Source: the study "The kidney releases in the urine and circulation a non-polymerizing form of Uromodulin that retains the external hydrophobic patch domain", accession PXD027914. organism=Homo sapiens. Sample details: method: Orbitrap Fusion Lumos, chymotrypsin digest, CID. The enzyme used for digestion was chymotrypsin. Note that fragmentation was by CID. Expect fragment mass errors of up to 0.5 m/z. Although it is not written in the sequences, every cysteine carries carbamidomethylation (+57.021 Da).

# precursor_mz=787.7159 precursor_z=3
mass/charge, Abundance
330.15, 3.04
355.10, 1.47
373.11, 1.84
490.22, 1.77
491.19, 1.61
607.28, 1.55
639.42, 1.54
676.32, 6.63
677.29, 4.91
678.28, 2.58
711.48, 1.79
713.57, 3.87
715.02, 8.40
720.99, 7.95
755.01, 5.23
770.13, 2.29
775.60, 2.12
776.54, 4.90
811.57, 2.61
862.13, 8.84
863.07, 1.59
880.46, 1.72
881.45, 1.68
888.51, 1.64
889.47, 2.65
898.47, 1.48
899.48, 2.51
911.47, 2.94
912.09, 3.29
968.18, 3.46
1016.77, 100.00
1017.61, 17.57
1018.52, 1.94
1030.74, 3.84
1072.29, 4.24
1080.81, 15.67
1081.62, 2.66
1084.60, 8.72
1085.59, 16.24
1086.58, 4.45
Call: SNQPIVTISADDKDDTANGPRF - 90%
Elemental formula: C99H157N29O38
Matched intensity: 58%
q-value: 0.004
Protein match: Cadherin-11 (CDH11, P55287)
Measured neutral mass: 2360.126 Da
Order not shown by the fragments: S1-N2, S9-F22
Peak identities: b3 at 330.15 | y20-18(3+) or y20-17(3+) at 715.02 | y20(3+) at 720.99 | y14(2+) at 755.01 | y15(2+) at 811.57 | y16(2+) at 862.13 | y17(2+) at 911.47 | y18(2+) at 968.18 | y19(2+) at 1016.77 | y20(2+) at 1080.81